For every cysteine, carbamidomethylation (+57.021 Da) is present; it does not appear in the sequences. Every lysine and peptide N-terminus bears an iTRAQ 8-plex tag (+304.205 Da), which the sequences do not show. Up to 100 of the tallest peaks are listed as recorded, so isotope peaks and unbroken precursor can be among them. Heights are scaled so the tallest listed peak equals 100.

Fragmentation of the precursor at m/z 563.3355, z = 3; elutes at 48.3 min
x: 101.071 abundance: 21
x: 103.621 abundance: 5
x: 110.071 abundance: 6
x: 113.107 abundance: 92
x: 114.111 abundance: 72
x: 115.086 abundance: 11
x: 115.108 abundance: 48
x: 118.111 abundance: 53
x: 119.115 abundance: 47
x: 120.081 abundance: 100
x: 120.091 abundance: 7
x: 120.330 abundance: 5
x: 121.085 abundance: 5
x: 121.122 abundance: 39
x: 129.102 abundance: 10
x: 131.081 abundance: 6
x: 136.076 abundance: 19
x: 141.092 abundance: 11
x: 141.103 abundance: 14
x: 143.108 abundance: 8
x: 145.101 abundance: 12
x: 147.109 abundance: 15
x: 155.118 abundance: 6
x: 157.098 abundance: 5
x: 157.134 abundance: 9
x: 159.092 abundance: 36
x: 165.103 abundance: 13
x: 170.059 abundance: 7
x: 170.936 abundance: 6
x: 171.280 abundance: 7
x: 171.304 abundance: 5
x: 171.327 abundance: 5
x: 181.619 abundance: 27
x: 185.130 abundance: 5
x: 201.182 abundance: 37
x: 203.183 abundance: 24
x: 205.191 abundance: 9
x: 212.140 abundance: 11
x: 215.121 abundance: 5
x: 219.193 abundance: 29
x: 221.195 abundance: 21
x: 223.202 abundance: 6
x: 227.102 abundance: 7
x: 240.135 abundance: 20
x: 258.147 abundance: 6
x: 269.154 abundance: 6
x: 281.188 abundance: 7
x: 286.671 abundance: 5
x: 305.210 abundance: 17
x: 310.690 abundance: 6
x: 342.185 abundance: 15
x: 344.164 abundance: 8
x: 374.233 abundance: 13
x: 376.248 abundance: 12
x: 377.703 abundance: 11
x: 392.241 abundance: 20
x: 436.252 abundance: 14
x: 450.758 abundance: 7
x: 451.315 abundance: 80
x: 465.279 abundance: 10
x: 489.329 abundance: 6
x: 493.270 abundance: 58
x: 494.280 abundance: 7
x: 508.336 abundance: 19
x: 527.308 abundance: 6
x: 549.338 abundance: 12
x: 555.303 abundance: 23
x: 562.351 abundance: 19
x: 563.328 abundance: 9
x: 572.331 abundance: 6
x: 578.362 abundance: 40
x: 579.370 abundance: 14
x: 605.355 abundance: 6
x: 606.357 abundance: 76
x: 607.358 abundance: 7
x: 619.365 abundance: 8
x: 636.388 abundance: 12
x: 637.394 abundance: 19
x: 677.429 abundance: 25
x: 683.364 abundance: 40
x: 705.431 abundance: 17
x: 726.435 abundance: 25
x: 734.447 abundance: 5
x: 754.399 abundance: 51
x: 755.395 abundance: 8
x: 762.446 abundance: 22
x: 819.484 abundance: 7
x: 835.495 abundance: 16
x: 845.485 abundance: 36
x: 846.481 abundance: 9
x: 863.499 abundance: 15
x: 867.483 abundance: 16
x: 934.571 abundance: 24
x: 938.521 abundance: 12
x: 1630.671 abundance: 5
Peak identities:
  451.32 y1
  637.39 y2
  392.24 b1
  555.30 b2
  683.36 b3
  754.40 b4
  867.48 b5
  938.52 b6
  310.69 y2-NH3++
  527.31 a2
  101.07 Q immonium
  136.08 Y immonium
  159.09 W immonium
  305.21 intact tag
  113.11 reporter ion
  114.11 reporter ion
  115.11 reporter ion
  118.11 reporter ion
  119.12 reporter ion
  121.12 reporter ion
Best match: SYQALALWK (confident, 99%)
Modifications: only the fixed ones
Monoisotopic mass: 1686.9919 Da
Matched intensity: 39%
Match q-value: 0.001
Order taken from the database: none

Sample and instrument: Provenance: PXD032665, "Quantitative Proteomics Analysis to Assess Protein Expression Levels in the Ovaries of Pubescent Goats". Source organism: Capra hircus. Sample details: strain: Anhui white goat; material: ovary; itraq mix: prepubertal and pubertal ovaries. Digestion enzyme: trypsin. Measurements were performed with Q Exactive HF as the instrument.